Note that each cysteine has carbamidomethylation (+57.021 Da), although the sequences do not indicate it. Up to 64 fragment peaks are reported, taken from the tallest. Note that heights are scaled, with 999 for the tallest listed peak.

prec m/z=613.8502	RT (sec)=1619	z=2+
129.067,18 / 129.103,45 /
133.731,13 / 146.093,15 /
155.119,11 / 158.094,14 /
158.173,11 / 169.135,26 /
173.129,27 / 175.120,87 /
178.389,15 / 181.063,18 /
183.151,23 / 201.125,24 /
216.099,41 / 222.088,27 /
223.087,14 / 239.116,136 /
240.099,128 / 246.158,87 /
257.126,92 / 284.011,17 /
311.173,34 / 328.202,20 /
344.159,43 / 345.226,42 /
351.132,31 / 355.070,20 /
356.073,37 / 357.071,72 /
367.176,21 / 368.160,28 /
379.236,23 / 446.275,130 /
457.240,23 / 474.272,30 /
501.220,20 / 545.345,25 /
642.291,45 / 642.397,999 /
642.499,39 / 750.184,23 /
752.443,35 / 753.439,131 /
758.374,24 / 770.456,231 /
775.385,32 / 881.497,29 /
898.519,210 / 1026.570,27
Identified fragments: {"y1": 175.120, "y2": 246.158, "y3": 345.226, "y4": 446.275, "y5": 545.345, "y6": 642.397, "y7": 770.456, "y8": 898.519, "y9": 1026.570, "b2": 201.125, "b4": 457.240, "y1-NH3": 158.094, "y3-NH3": 328.202, "y7-H2O": 752.443, "y8-NH3": 881.497, "b3-H2O": 311.173, "a2": 173.129, "int(SQ)": 216.099, "int(QQ)": 257.126, "int(SQQ)": 344.159}
Interpretation: ISQQQPVTVAR, probability 99%
Modifications: none
Chemical formula: C52H91N17O17
Monoisotopic mass: 1225.6779 Da
Explained intensity: 67%
Bond coverage: 9 of 10
From protein: FK506-binding protein 15 (FKBP15, Q5T1M5)
Protein's organism: Homo sapiens
Measured neutral mass: 1225.686 Da

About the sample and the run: Organism of origin: Homo sapiens. Precursors were fragmented using HCD.